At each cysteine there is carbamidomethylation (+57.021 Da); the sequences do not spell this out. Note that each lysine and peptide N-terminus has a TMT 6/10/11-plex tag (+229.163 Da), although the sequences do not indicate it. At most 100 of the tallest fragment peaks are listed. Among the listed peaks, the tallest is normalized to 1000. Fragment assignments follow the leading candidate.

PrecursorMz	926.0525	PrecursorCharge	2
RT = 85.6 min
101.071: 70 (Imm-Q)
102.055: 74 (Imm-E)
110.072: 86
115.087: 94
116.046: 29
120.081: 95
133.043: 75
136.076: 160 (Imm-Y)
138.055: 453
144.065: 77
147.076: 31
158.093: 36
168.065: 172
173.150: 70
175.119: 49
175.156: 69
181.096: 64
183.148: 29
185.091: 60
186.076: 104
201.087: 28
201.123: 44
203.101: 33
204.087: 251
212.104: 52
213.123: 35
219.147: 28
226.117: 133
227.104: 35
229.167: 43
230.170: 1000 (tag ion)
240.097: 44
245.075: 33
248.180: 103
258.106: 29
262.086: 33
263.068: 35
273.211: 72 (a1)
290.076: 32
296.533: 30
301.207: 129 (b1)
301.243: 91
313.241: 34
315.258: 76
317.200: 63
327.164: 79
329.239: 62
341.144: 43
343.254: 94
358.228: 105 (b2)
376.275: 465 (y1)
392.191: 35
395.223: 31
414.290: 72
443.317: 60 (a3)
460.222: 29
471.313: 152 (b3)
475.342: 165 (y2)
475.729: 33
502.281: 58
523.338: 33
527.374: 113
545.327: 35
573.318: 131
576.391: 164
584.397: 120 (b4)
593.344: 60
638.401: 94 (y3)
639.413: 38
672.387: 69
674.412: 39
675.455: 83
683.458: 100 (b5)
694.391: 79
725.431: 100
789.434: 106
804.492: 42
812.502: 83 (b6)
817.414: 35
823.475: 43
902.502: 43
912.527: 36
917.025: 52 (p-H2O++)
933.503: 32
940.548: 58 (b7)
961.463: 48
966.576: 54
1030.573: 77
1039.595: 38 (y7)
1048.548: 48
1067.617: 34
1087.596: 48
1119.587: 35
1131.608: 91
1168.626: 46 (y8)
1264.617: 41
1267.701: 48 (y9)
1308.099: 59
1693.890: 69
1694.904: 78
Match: AGLLVEQSSVYVK (almost certain, 99%)
Mods: only the fixed ones; Calculated mass: 1850.0919 Da; Error: -0.8 ppm; Bonds covered: 10 of 12; Protein's organism: Equus caballus; Residues whose order the peaks leave open: S8-V10

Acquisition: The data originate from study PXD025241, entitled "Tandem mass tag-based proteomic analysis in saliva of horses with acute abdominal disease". The sample was taken from Equus caballus. Experimental condition: material: saliva; mixed conditions: acute abdominal disease and healthy horses with pooled internal standard. The digesting enzyme was trypsin. Run on Q Exactive Plus.